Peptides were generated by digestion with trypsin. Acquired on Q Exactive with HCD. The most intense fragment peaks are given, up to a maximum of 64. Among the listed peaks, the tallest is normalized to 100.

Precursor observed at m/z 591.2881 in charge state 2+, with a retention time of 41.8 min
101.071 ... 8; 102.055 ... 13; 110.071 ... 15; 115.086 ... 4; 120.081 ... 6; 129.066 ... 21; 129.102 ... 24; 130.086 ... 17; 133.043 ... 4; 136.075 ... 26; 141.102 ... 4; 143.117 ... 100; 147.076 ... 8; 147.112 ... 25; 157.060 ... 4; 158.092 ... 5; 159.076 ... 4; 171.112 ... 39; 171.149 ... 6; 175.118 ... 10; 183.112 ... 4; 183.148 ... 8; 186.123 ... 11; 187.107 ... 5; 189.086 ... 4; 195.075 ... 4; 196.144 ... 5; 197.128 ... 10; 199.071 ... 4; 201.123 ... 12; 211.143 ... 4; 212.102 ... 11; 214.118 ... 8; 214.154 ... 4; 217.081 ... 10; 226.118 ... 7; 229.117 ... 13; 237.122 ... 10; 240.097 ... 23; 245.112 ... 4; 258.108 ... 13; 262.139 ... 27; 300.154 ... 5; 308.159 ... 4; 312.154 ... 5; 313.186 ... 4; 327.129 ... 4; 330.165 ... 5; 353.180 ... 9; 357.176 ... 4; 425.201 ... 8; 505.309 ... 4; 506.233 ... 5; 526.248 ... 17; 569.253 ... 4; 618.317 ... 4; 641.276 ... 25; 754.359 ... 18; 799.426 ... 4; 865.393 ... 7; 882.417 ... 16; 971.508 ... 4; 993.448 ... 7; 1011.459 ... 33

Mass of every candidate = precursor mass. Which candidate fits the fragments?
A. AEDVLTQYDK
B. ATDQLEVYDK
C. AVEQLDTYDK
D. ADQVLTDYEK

The answer is C, AVEQLDTYDK. Matches among the b and y ions: 3 for A, 3 for B, 11 for C and 1 for D.

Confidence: 0.99
Assignments:
147.112,y1
262.139,y2
425.201,y3
526.248,y4
641.276,y5
754.359,y6
882.417,y7
1011.459,y8
506.233,y8^2
171.112,b2
300.154,b3
129.102,y1-H2O
130.086,y1-NH3
245.112,y2-NH3
865.393,y7-NH3
993.448,y8-H2O
143.117,a2
189.086,internal DT-CO
199.071,internal DT-H2O
201.123,internal VE-CO
217.081,internal DT
229.117,internal VE
240.097,internal EQ-H2O
258.108,internal EQ
312.154,internal LDT-H2O
330.165,internal LDT
357.176,internal VEQ
101.071,imm Q
102.055,imm E
136.075,imm Y